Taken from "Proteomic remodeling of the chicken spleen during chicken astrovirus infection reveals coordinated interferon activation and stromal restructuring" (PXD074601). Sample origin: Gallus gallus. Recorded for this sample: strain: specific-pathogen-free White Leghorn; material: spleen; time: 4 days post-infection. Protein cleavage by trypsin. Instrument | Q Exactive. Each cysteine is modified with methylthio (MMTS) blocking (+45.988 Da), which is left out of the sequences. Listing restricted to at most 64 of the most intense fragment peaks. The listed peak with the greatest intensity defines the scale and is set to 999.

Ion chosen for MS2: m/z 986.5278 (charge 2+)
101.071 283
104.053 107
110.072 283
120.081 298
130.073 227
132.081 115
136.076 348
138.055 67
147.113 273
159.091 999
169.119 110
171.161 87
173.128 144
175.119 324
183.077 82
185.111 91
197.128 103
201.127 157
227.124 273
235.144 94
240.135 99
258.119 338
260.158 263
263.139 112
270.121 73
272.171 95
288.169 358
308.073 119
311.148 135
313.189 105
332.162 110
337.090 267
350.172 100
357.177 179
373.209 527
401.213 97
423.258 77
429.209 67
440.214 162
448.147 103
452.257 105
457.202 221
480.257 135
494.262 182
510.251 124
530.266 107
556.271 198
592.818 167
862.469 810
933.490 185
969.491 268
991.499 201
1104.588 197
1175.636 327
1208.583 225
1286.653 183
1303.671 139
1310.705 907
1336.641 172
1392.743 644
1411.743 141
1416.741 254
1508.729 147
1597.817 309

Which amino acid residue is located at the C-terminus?
That is lysine (K).

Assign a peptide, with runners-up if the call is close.
AQQEVLQALEPQVDYLK
Reliability: 99%
Lower-ranked matches: none found

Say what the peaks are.
mz,ion
101.071,immonium Q
136.076,immonium Y
147.113,y1
183.077,b2-NH3
357.177,int QEV
423.258,y3
429.209,a4
440.214,int PQVD
457.202,b4
556.271,b5
862.469,y7
991.499,y8
1104.588,y9
1175.636,y10
1286.653,y11-NH3
1303.671,y11
1416.741,b13-H2O